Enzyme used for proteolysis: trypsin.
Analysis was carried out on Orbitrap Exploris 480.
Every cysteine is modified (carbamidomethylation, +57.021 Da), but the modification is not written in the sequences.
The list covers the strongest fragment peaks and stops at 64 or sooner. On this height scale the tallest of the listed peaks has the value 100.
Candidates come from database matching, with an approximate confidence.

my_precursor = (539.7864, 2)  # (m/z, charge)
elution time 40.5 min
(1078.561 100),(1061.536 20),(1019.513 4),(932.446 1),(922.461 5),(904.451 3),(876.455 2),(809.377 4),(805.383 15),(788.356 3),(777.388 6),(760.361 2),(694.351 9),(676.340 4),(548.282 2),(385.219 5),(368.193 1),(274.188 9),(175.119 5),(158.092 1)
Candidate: RLDYQEVR (99%)
Formula: C46H75N15O15
Monoisotopic mass: 1077.5567 Da
Precursor error: +1.4 ppm
Explained intensity: 87%
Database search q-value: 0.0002
Specificity: one end was not made by the enzyme
Stretches of unproven order: none
Matched peaks: 158.092 y1-NH3, 175.119 y1, 274.188 y2, 368.193 b3-NH3, 385.219 b3, 548.282 b4, 676.340 b5, 694.351 y5, 777.388 a6, 788.356 b6-NH3, 805.383 b6, 809.377 y6, 876.455 a7, 904.451 b7, 922.461 y7, 1078.561 parent